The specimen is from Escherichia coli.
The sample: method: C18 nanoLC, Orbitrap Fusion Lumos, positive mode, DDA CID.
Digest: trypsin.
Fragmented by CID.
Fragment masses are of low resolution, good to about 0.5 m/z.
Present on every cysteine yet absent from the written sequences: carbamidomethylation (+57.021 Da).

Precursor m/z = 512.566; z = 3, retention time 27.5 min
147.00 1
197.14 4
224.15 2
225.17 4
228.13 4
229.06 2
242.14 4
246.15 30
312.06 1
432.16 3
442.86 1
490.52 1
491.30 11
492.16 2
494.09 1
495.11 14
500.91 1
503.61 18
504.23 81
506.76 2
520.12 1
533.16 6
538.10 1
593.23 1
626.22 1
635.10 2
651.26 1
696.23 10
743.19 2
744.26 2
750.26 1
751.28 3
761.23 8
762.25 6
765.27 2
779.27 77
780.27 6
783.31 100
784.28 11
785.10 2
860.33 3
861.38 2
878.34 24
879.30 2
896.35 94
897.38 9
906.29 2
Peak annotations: 228.13 b2 +RA | 635.10 b5 +EYD | 506.76 parent-H2O³⁺
Best candidate: RAEYDQM(+15.99)WQHR
Reliability: good
Formula: C65H94N22O20S
Calculated mass: 1534.6735 Da
Matched intensity: 2%
Bond coverage: 2 of 10
Source protein: Curved DNA-binding protein (cbpA, Q7AFV7)
Protein's organism: Escherichia coli
Stretches of unproven order: R1-A2, E3-D5, Q6-R11